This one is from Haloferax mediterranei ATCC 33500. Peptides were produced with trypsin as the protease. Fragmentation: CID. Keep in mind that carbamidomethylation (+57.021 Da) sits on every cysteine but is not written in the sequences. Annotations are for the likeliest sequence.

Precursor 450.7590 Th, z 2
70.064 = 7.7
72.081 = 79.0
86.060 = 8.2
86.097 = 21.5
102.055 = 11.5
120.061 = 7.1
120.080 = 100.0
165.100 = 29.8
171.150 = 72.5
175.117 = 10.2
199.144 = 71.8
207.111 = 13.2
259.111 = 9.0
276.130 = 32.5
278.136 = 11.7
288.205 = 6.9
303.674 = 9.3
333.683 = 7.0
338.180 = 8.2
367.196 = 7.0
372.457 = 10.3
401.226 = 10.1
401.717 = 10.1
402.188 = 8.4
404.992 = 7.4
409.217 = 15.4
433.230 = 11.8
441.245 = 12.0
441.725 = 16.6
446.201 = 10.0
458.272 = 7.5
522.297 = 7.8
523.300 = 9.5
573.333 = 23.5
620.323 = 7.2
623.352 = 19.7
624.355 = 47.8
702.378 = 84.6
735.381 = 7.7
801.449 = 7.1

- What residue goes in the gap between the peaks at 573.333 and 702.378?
  That is a gap of 129.045, so it matches glutamate (E) (residue mass 129.043).

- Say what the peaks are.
  175.117: y1 +R, 288.205: y2 +I, 573.333: y5 +GDL, 702.378: y6 +E, 801.449: y7 +V, 401.226: y7 2+, 199.144: b2 +VV, 367.196: b4-H2O, 171.150: a2, 72.081: V immonium, 86.097: L/I immonium, 102.055: E immonium

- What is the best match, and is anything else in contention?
    VVEGDLIR	strong

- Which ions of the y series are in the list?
  y1, y2, y5, y6 and y7.